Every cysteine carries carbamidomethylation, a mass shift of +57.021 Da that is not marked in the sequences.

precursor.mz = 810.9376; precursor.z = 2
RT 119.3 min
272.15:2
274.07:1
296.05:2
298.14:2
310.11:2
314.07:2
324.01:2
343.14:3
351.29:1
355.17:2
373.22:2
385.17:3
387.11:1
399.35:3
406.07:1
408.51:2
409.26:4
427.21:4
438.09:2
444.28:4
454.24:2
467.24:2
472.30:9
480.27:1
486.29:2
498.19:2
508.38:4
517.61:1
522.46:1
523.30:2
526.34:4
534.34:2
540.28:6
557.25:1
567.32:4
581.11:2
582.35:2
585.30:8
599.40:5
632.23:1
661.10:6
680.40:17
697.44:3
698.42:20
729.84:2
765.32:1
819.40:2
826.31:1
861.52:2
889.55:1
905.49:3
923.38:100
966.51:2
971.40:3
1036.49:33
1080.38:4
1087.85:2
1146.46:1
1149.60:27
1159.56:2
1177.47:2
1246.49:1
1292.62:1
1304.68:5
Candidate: VGDTVLLPEYGGSSVK, 0.99
Mods: none; Calculated monoisotopic mass: 1619.8407 Da; Precursor error: +12.3 ppm; Intensity explained: 68%; Precursor neutral mass: 1619.861 Da
Labelled peaks: 534.34 y6; 697.44 y7; 923.38 y9; 1036.49 y10; 1149.60 y11; 373.22 b4; 472.30 b5; 585.30 b6; 698.42 b7; 905.49 y9-H2O; 355.17 b4-H2O; 454.24 b5-H2O; 567.32 b6-H2O; 680.40 b7-H2O; 444.28 a5

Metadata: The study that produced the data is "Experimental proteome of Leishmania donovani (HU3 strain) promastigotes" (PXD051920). The specimen is from Leishmania donovani. Conditions of this sample: strain: HU3; material: promastigote cells; time: mid-logarithmic growth phase; medium: RPMI with 10% fetal bovine serum and hemin. Digest: trypsin. Note that the instrument was LTQ Orbitrap Velos. Fragment masses are of low resolution, good to about 0.5 m/z.